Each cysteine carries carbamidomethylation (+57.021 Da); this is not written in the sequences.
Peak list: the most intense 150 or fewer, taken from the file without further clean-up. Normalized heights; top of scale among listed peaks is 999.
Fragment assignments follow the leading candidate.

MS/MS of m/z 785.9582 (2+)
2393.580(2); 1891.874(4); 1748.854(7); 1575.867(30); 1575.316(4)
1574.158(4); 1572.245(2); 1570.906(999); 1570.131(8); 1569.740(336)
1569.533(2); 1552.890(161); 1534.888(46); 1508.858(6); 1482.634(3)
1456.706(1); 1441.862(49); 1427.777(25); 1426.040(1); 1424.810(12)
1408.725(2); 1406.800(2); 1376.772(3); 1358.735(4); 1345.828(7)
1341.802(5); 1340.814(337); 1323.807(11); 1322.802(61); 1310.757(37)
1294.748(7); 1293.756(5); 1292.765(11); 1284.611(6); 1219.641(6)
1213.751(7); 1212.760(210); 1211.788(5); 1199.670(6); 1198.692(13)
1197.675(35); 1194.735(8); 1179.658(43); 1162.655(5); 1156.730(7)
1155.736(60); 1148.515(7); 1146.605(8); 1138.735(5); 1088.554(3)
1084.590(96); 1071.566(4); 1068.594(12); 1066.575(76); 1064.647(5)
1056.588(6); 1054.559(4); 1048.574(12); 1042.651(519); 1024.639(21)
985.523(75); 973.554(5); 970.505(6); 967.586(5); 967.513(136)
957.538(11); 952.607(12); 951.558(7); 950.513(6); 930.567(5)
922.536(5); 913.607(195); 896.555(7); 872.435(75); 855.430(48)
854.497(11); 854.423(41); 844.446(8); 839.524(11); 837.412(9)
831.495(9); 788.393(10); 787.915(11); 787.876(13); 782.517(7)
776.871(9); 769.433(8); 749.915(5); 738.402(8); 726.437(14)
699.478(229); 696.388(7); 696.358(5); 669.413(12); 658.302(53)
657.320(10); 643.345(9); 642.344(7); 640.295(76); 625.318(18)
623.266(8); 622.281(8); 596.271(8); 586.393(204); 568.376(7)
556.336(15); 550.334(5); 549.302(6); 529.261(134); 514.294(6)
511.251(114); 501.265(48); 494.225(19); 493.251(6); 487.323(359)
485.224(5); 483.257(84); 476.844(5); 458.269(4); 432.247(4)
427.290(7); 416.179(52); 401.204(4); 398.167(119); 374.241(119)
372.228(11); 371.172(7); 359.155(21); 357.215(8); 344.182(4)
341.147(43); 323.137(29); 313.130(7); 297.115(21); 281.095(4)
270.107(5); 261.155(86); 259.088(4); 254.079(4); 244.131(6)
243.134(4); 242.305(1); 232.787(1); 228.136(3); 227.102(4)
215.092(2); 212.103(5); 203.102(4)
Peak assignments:
261.155: y2
374.241: y3
487.323: y4
586.393: y5
699.478: y6
913.607: y7
1042.651: y8
1155.736: y9
1212.760: y10
1340.814: y11
1441.862: y12
359.155: b3
416.179: b4
529.261: b5
658.302: b6
872.435: b7
985.523: b8
1084.590: b9
1197.675: b10
1310.757: b11
1424.810: b12
244.131: y2-NH3
357.215: y3-NH3
1024.639: y8-H2O
1194.735: y10-H2O
1322.802: y11-H2O
341.147: b3-H2O
398.167: b4-H2O
511.251: b5-H2O
640.295: b6-H2O
854.423: b7-H2O
967.513: b8-H2O
1066.575: b9-H2O
1179.658: b10-H2O
1406.800: b12-H2O
203.102: a2
501.265: a5
844.446: a7
1056.588: a9
1570.906: parent
228.136: int(IN)
243.134: int(IE)
344.182: int(EK[hydroxyisobutyryl])
427.290: int(K[hydroxyisobutyryl]LV)
556.336: int(EK[hydroxyisobutyryl]LV)
1156.730: y9 isotope
1323.807: y11-H2O isotope
Matches:
1) ETQGIEK[hydroxyisobutyryl]LVLINK | high
Modified residues: hydroxyisobutyrylation on K7 | Elemental formula: C70H123N17O23 | Error: +2.6 ppm | Backbone bonds with an ion: 12 of 12 | Observed mass: 1569.902 Da | Residues whose order the peaks leave open: none

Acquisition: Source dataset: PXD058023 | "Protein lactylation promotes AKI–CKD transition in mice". Source species: Mus musculus. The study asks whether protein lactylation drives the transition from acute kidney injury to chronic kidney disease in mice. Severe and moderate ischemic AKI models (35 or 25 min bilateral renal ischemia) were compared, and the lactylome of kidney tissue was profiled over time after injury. Recorded for this sample: material: kidney. The protease used was trypsin. Analysis was carried out on timsTOF Pro. Fragments with a clear isotope pattern were recalculated as singly charged ions.